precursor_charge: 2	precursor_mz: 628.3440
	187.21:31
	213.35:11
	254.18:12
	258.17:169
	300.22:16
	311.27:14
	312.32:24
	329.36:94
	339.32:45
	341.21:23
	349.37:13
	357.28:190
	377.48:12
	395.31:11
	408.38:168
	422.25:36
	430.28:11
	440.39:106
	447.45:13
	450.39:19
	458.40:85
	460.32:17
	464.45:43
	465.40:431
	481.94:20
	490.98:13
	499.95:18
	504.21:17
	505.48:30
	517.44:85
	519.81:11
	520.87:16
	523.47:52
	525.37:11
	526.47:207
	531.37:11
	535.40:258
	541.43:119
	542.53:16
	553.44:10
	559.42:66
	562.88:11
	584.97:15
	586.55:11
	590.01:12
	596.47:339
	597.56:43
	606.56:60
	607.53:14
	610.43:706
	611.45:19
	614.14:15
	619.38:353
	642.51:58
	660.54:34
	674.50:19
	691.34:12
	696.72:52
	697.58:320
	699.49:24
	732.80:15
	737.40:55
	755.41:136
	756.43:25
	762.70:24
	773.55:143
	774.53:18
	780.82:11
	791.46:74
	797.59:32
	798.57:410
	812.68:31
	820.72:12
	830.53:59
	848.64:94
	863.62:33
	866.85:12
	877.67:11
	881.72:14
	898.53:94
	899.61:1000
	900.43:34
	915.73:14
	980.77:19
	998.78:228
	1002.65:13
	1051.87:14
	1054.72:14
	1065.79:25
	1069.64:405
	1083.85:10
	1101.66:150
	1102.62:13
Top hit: SVAVTTTMGPGVK[Label:13C(6)15N(2)]
Confidence: very high, 99%
Not ruled out: none
Modified residues: a heavy SILAC label on K13; Elemental formula: C47[13C]6H94N12[15N]2O18S; Precursor error: +0.1 ppm; Bond coverage: 9 of 12; Protein: Large ribosomal subunit protein uL1 (rplA, A6QEJ0); Protein positions: 211-223
Identified fragments: 187.21 = b2; 258.17 = b3; 329.36 = a4; 339.32 = b4-H2O; 357.28 = b4; 408.38 = y4; 440.39 = b5-H2O; 458.40 = b5; 465.40 = y5; 526.47 = y11-H2O++; 535.40 = y11++; 541.43 = b6-H2O; 542.53 = b6-H2O 13C; 559.42 = b6; 596.47 = y6; 597.56 = y6 13C; 619.38 = p-H2O++; 642.51 = b7-H2O; 660.54 = b7; 697.58 = y7; 773.55 = b8-H2O; 774.53 = b8-H2O 13C; 791.46 = b8; 798.57 = y8; 830.53 = b9-H2O; 848.64 = b9; 899.61 = y9; 900.43 = y9 13C; 998.78 = y10; 1069.64 = y11; 1101.66 = b12; 1102.62 = b12 13C

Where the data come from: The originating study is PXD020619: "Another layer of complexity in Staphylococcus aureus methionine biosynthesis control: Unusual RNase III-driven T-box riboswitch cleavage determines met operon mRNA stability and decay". The sample originates from Staphylococcus aureus subsp. aureus str. Newman. The protease used was trypsin. The spectra were recorded with CID fragmentation. The fragment scans are low resolution (about ±0.5 m/z).